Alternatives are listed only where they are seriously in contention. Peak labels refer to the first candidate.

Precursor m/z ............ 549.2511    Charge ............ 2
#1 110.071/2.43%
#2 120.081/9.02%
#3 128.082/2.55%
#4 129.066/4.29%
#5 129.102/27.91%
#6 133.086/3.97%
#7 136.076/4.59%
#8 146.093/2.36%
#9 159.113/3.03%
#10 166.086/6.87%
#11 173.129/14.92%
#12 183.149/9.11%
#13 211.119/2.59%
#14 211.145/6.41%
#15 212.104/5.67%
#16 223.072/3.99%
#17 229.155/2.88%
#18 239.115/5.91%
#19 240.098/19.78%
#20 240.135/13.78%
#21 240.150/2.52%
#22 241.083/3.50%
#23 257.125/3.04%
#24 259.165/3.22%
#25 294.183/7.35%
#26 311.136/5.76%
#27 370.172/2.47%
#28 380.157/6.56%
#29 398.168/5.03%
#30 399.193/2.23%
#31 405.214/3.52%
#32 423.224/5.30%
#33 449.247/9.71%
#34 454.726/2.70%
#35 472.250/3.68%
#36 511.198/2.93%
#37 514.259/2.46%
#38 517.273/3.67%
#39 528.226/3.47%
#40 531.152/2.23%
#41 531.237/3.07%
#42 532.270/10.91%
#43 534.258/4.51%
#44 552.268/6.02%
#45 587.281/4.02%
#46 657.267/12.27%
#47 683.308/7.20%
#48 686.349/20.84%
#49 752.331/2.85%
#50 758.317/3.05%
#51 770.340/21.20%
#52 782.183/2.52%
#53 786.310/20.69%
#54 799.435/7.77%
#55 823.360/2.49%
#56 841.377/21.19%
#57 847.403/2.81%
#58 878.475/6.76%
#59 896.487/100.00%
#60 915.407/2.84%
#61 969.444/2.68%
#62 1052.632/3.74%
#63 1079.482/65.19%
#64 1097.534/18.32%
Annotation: 166.09 is y1 +F | 294.18 is y2 +K | 423.22 is y3 +E | 552.27 is y4 +E | 683.31 is y5 +M | 770.34 is y6 +S | 841.38 is y7 +A | 969.44 is y8 +Q | 257.13 is b2 +QQ | 405.21 is y3-H2O | 534.26 is y4-H2O | 752.33 is y6-H2O | 823.36 is y7-H2O | 239.12 is b2-H2O | 240.10 is b2-NH3 | 311.14 is b3-NH3 | 398.17 is b4-NH3 | 528.23 is b5-H2O | 657.27 is b6-H2O | 786.31 is b7-H2O | 120.08 is F immonium
First choice: QQASMEEKF
P(correct): 0.99
Mods: none
Elemental formula: C46H72N12O17S
Precursor mass error: +1.6 ppm
Explained intensity: 30%
Cleavages seen: 8 of 8
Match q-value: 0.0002
Protein's organism: Homo sapiens
Residues whose order the peaks leave open: none
Further peaks fit a co-eluting peptide: SLPLVDTHSK (2+), giving 472.25 is y4 | 587.28 is y5 | 686.35 is y6 | 799.44 is y7 | 896.49 is y8

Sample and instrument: Sample source (organism): Homo sapiens. The sample: material: primary tumor tissue (colon); clinical group: gastrointestinal stromal tumor; extract: HLA class I peptides (W6/32 immunoprecipitation). No protease step here; the peptides were measured undigested. What were the spectra measured on? Orbitrap Ascend.